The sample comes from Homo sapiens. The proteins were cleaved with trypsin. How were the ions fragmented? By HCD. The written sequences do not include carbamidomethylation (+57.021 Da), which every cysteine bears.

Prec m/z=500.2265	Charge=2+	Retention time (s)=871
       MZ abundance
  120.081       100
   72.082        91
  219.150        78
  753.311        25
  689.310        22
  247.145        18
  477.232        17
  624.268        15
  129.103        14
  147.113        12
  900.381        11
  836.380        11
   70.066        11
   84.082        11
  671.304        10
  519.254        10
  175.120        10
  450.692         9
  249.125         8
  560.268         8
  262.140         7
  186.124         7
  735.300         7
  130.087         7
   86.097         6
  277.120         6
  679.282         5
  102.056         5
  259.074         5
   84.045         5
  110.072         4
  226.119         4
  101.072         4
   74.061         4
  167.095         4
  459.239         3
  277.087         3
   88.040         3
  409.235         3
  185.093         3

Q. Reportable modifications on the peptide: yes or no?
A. Yes, namely oxidation on M4.

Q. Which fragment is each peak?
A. y_1 147.113, y_2 262.140, y_4 477.232, y_5 624.268, y_6 753.311, y_7 900.381, y_7++ 450.692, b_2 247.145, y_1-H2O 129.103, y_1-NH3 130.087, y_5-CH4SO 560.268, y_6-CH4SO 689.310, y_6-H2O 735.300, y_7-CH4SO 836.380, a_2 219.150, internal-FE-CO 249.125, internal-EM(+15.99)-H2O 259.074, internal-EM(+15.99) 277.087, internal-FE 277.120, V immonium 72.082, E-H2O immonium 84.045, K-NH3 immonium 84.082, D immonium 88.040, Q immonium 101.072, E immonium 102.056, F immonium 120.081

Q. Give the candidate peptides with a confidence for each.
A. VFEM(+15.99)SQDK (0.99)

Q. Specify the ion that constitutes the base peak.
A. The ion F immonium accounts for m/z 120.081: the immonium ion of phenylalanine.